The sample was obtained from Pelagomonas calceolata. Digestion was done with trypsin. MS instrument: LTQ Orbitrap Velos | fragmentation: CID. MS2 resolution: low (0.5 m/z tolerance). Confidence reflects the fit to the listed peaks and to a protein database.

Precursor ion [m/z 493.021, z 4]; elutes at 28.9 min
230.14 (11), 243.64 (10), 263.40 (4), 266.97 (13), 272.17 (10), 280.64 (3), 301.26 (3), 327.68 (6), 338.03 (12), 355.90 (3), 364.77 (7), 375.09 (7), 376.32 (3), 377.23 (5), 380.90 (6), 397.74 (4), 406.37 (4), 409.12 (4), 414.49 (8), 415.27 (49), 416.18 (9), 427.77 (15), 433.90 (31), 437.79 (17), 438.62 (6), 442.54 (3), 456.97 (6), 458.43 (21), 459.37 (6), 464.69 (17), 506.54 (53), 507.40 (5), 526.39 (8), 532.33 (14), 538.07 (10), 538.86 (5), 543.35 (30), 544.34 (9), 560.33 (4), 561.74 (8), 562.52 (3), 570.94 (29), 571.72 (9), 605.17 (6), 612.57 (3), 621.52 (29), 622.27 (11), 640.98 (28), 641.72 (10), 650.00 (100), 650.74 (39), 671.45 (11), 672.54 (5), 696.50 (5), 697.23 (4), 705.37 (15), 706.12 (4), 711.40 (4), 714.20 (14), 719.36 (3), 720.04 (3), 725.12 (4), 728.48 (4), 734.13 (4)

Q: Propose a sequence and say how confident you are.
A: [+229.1629]-ANAGQGTEHNIDRK[+229.1629]
Match probability: 0.99

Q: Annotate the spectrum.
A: y(2)²⁺ at 266.97, b(1) at 301.26, b(2) or b(7)²⁺ at 415.27, y(9)³⁺ at 433.90, y(5)²⁺ at 437.79, a(3) at 458.43, y(6)²⁺ at 506.54, y(2) at 532.33, b(4) at 543.35, b(4)+i at 544.34, y(7)²⁺ at 570.94, y(8)²⁺ at 621.52, y(9)²⁺ at 650.00, b(5) at 671.45, b(5)+i at 672.54, y(10)²⁺ at 714.20, b(6) at 728.48

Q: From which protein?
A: glycine--tRNA ligase (PECAL_4P13450, A0A8J2WNC0), residues 84 to 97.

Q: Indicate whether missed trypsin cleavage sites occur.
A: Yes, 1; the enzyme did not cut after R13.

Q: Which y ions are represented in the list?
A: y2, y5, y6, y7, y8, y9 and y10.